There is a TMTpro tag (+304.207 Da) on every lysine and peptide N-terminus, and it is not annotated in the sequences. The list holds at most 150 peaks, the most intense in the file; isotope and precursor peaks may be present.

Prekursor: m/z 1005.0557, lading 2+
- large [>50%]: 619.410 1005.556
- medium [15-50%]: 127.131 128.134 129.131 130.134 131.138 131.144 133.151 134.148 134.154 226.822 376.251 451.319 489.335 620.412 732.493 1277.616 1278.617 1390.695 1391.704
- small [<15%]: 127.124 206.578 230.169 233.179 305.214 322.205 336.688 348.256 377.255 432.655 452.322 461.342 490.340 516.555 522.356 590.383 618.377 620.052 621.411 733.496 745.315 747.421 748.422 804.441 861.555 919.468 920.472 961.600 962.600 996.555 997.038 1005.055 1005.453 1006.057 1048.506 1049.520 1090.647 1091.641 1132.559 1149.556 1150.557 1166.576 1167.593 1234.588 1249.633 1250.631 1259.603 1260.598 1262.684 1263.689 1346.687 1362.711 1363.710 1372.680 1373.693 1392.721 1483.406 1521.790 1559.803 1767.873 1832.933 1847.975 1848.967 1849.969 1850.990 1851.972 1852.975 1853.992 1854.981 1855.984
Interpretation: AIEEGDETQLPAK [99%]
Theoretical neutral mass: 2008.0974 Da
Mass error: -0.3 ppm
Share of listed intensity explained: 68%
From protein: Transcriptional regulator (Bd3830, Q6MGU1)
Protein positions: 35-47
Protein's organism: Bdellovibrio bacteriovorus
Measured neutral mass: 2008.097 Da
Peak assignments: y3 (619.410); y3 M+1 (620.412); reporter (131.144); reporter (131.138); b10 M+1 (1391.704); b1 (376.251); reporter (130.134); b9 M+1 (1278.617); reporter (129.131); b10 (1390.695); b9 (1277.616); y1 (451.319); reporter (134.148); reporter (128.134); b2 (489.335); reporter (127.131); reporter (133.151); y4 (732.493); reporter (134.154); b3 (618.377); parent^2 (1005.055); reporter (127.124); b6 (919.468); b4 (747.421); b6 M+1 (920.472); cleaved tag (305.214); b8 (1149.556); b7 (1048.506); b9-NH3 (1260.598); b5 (804.441); y4 M+1 (733.496); b4 M+1 (748.422); a1 (348.256); b8 M+1 (1150.557); y7 M+1 (1091.641); y7 (1090.647); y2 (522.356); b2 M+1 (490.340); b9-H2O (1259.603); b1 M+1 (377.255); a2 (461.342); y9 (1262.684); y1 M+1 (452.322); y6 (961.600); a3 (590.383); b10-H2O M+1 (1373.693); b10-H2O (1372.680); y3 M+2 (621.411); a10 (1362.711)

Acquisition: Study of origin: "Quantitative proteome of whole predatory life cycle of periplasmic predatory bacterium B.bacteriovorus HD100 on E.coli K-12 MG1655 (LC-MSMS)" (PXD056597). Species: Bdellovibrio bacteriovorus HD100. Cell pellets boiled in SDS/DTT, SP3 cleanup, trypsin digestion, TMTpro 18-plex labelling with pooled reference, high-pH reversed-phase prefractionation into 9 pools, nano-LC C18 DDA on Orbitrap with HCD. Experimental condition: strain: HD100 and K-12 MG1655; material: cell pellet; genotype: wild type; medium: Ca/HEPES buffer. Protease for the digest: trypsin. The mass spectrometer was Orbitrap Fusion Lumos.